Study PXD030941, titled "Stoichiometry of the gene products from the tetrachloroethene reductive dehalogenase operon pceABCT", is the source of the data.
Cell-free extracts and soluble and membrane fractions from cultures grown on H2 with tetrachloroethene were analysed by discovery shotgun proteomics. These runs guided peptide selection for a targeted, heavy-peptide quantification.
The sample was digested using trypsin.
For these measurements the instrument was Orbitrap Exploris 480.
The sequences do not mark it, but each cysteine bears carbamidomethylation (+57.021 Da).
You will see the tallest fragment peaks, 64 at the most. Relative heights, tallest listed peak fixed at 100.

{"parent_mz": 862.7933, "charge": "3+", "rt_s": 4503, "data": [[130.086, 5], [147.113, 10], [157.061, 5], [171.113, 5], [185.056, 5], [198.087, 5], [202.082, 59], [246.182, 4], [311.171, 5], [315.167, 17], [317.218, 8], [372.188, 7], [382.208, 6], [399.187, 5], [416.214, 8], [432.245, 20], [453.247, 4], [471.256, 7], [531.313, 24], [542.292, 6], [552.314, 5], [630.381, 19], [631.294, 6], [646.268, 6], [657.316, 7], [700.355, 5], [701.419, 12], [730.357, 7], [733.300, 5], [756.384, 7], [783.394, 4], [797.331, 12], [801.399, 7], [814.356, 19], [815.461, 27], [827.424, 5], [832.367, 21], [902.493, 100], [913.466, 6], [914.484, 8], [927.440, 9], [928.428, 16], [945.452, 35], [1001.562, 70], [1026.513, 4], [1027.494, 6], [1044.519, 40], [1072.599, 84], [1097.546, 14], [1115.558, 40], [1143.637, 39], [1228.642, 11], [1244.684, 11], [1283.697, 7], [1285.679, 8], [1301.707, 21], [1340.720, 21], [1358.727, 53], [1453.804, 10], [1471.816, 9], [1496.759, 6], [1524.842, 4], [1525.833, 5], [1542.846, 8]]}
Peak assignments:
130.086 → y1-NH3+
147.113 → y1+
171.113 → int(VA)
185.056 → b2-NH3+
202.082 → b2+
246.182 → y2+
315.167 → b3+
317.218 → y3+
372.188 → int(AVSN)
399.187 → b4-NH3+
416.214 → b4+
432.245 → y4+
531.313 → y5+
630.381 → y6+
646.268 → b6+
701.419 → y7+
733.300 → b7+
814.356 → b8-H2O+
815.461 → y8+
832.367 → b8+
902.493 → y9+
927.440 → b9-H2O+
928.428 → b9-NH3+
945.452 → b9+
1001.562 → y10+
1026.513 → b10-H2O+
1027.494 → b10-NH3+
1044.519 → b10+
1072.599 → y11+
1097.546 → b11-H2O+
1115.558 → b11+
1143.637 → y12+
1228.642 → b12+
1244.684 → y13+
1283.697 → y14-H2O+
1301.707 → y14+
1340.720 → y15-H2O+
1358.727 → y15+
1453.804 → y16-H2O+
1471.816 → y16+
1496.759 → b16-H2O+
1524.842 → y17-H2O+
1525.833 → y17-NH3+
1542.846 → y17+
Peptide matches:
* SNLTDDSVIVALGGTAAVSNAVVDAVK - 0.99
Modifications: none; Precursor error: +1.3 ppm; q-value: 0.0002; Neutral mass: 2585.358 Da